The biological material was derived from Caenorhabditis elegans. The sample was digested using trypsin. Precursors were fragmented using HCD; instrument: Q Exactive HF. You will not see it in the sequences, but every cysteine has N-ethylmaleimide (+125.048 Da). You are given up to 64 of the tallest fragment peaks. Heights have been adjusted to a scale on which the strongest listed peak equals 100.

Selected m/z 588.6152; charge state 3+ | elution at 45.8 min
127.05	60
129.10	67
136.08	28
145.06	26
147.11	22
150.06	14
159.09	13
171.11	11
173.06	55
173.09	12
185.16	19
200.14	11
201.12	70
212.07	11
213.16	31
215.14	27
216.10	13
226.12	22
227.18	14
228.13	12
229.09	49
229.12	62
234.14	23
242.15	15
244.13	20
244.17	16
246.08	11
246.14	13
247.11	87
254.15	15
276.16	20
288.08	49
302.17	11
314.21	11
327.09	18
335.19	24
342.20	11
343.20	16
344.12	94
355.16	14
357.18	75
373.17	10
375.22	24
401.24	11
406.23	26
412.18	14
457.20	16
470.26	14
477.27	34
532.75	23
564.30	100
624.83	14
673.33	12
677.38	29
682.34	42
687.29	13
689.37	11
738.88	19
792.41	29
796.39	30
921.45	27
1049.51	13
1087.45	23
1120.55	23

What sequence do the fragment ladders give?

A precursor at m/z 588.6152 with charge 3+ means a neutral mass of 1762.824 Da.

In the y series, reading runs from the C-terminus and begins at water plus a proton (19.018):
y1 147.11: +128.09 = K
y2 234.14: +87.03 = S
y3 335.19: +101.05 = T
y4 406.23: +71.04 = A
y5 477.27: +71.04 = A
y6 564.30: +87.03 = S
y7 677.38: +113.08 = L/I
y8 792.41: +115.03 = D
y9 921.45: +129.04 = E
y10 1049.51: +128.06 = Q
y11 1120.55: +71.04 = A
End of the y ladder to MH+: 643.28 = a gap that this step does not resolve

In the b series, reading runs from the N-terminus and begins at a proton (1.007):
b2 173.06: +172.05 = possibly D + G
b3 288.08: +115.02 = D
b? 1087.45: +799.37 = a gap that this step does not resolve

The complement of y 1120.55 lies 356.21 from b 288.08: a gap that this step does not resolve

From these steps alone: (172.05 Da)D(356.21 Da)AQEDLSAATSK. Leu and Ile weigh the same, so both are written L.

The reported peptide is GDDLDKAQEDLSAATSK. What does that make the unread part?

The gap of 172.05 is GD, calculated 172.048.
The gap of 356.21 is LDK, calculated 356.206.
The whole peptide comes to 1762.822 Da, against 1762.824 measured.

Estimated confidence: secure, 99%
Marked peaks:
- 564.30: y6
- 129.10: y1-18
- 173.06: b2
- 288.08: b3
- 682.34: y13^2+
- 477.27: y5
- 796.39: y15^2+
- 677.38: y7
- 792.41: y8
- 921.45: y9
- 406.23: y4
- 145.06: a2
- 335.19: y3
- 234.14: y2
- 1087.45: b10
- 1120.55: y11
- 226.12: int AAT-18
- 147.11: y1
- 244.13: int AAT
- 738.88: y14^2+
- 343.20: int LSAA
- 624.83: y12^2+
- 1049.51: y10
- 673.33: y13-18^2+